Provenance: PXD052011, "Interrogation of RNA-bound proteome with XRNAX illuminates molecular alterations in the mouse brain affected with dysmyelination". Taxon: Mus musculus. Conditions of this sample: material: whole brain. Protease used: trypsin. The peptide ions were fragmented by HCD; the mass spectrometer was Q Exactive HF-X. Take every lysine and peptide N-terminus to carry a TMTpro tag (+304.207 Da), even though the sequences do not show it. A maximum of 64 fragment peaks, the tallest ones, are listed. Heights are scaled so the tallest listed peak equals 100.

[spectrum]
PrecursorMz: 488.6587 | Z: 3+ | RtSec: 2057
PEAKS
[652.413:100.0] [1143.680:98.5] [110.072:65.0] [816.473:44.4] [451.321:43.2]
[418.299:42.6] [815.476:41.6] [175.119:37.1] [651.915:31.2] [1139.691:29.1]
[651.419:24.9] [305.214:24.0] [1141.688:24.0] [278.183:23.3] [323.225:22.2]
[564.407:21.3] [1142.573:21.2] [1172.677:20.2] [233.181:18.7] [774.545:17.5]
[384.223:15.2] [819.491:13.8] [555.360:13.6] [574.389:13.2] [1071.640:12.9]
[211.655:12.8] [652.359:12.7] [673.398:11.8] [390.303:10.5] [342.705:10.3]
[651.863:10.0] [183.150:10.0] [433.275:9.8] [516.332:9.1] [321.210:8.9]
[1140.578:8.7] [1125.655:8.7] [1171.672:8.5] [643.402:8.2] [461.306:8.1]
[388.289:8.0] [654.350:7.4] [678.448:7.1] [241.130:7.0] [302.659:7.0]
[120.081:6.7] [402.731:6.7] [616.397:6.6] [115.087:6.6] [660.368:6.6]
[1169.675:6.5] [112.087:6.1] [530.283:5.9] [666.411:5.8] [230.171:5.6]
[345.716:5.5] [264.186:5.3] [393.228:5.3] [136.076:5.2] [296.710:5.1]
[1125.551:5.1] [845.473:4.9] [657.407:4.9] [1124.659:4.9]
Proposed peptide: QTRPILK [90%]
Modifications: only the fixed ones | Chemical formula: C54[13C]14H120N14[15N]4O16 | Mass error: +4.2 ppm | Matched intensity: 13% | From protein: Keratin, type I cytoskeletal 16 (KRT16, P08779) | Residues: 454-460 | Species: Homo sapiens | Residues the ladder does not order: T2-R3, P4-I5
Peak assignments:
| m/z | ion |
|---|---|
| 451.321 | y1 |
| 305.214 | whole tag |
| 564.407 | y2 |
| 774.545 | y4 |
| 673.398 | b3-NH3 |
| 433.275 | b1 |
| 112.087 | immonium R-NH3 |
| 345.716 | b3++ |